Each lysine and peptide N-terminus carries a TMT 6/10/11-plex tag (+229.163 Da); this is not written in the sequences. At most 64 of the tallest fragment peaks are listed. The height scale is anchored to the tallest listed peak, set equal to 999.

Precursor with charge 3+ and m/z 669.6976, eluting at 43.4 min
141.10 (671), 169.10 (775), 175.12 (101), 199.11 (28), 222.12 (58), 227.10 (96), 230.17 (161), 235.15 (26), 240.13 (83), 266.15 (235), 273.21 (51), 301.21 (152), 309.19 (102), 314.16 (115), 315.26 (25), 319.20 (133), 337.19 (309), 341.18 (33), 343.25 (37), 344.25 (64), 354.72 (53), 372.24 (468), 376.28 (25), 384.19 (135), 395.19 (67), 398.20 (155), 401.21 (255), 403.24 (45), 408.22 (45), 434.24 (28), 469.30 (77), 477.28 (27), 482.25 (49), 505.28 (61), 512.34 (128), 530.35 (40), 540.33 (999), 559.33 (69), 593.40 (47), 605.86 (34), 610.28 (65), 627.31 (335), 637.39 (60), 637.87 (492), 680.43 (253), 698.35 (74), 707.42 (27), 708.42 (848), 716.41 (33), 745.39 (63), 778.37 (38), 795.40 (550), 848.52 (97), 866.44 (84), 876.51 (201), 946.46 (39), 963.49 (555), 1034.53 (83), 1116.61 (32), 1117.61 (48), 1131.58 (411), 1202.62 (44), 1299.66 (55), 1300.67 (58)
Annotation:
  540.33 b4
  708.42 b6
  169.10 AP internal
  141.10 AP-CO internal
  963.49 y9
  795.40 y7
  372.24 b2
  1131.58 y11
  627.31 y5
  337.19 APAP internal
  401.21 y3
  680.43 a6
  266.15 PAP internal
  876.51 b8
  230.17 intact tag
  398.20 y7++
  301.21 b1
  384.19 y3-NH3
  512.34 a4
  314.16 y5++
  175.12 y1
  848.52 a8
  227.10 PE internal
  866.44 y8
  1034.53 y10
  240.13 APA internal
  469.30 b3
  698.35 y6
  395.19 PAPE internal
  610.28 y5-NH3
  344.25 a2
  505.28 PAPAPA internal
  637.39 b5
  1300.67 y13 13C
  1299.66 y13
  273.21 a1
  482.25 y9++
  1202.62 y12
  946.46 y9-NH3
  778.37 y7-NH3
  199.11 PE-CO internal
  434.24 PAPAP internal
Peptide: AAPAPAPAPAPAPAPEPER (0.99)
Modifications: only the fixed ones | Molecular formula: C88[13C]4H144N23[15N]O26 | Calculated mass: 2006.0788 Da | Mass error: -3.9 ppm | Explained intensity: 86% | Cleavages seen: 16 of 18 | Protein: Myosin light chain 3 (MYL3, A0A9L0TG32) | Protein positions: 143-161 | Protein's organism: Equus caballus | Measured neutral mass: 2006.071 Da | Residues the ladder does not order: P15-E16, P17-E18

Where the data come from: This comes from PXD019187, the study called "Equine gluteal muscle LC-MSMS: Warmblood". Origin (species): Equus caballus. The sample: strain: Warmblood; material: gluteus medius muscle; mixed groups: myofibrillar myopathy and control horses in one TMT10 set; extract: RIPA buffer protein extract, tryptic peptides. Digest: trypsin. Instrument | Q Exactive HF.